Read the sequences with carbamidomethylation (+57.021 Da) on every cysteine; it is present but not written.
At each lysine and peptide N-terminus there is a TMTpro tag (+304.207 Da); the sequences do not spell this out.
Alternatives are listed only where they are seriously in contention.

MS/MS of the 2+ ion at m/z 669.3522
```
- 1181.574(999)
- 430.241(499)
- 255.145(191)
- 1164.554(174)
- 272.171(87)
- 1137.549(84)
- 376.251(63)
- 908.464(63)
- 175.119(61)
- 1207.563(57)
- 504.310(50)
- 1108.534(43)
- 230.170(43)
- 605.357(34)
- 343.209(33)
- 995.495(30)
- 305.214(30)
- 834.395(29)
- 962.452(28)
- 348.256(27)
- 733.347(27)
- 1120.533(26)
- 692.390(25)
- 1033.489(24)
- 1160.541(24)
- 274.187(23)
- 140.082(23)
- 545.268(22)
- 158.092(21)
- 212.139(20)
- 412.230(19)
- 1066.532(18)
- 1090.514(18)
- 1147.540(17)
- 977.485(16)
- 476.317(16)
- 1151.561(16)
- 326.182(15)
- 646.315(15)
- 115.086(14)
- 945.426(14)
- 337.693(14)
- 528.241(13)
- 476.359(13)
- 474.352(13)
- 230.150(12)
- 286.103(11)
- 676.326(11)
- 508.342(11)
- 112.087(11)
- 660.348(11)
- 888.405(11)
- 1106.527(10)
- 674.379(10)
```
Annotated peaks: 175.119 is y1 | 272.171 is y2 | 343.209 is y3 | 430.241 is y4 | 545.268 is y5 | 646.315 is y6 | 733.347 is y7 | 834.395 is y8 | 962.452 is y9 | 376.251 is b1 | 504.310 is b2 | 605.357 is b3 | 692.390 is b4 | 908.464 is b6 | 995.495 is b7 | 1066.532 is b8 | 158.092 is y1-NH3 | 255.145 is y2-NH3 | 326.182 is y3-NH3 | 412.230 is y4-H2O | 528.241 is y5-NH3 | 945.426 is y9-NH3 | 674.379 is b4-H2O | 977.485 is b7-H2O | 348.256 is a1 | 476.317 is a2 | 660.348 is prec-H2O(2+) | 112.087 is immonium R-NH3 | 305.214 is whole tag
Candidates, best first:
#1 AQTSTDSAPR (prob. 99%)
Modifications: only the fixed ones | Molecular formula: C48[13C]7H93N15[15N]2O21 | Intensity explained: 46% | From protein: SURP and G-patch domain-containing protein 1 (Sugp1, Q8CH02) | Protein's organism: Mus musculus | Neutral mass: 1336.690 Da | Order not fixed by the main ion series: none

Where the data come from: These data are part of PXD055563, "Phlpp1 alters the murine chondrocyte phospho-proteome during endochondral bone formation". Taxon: Mus musculus. The sample: material: chondrocytes; extract: total protein (unenriched); fraction: 02. Enzyme: trypsin. For these measurements the instrument was Orbitrap Fusion Lumos.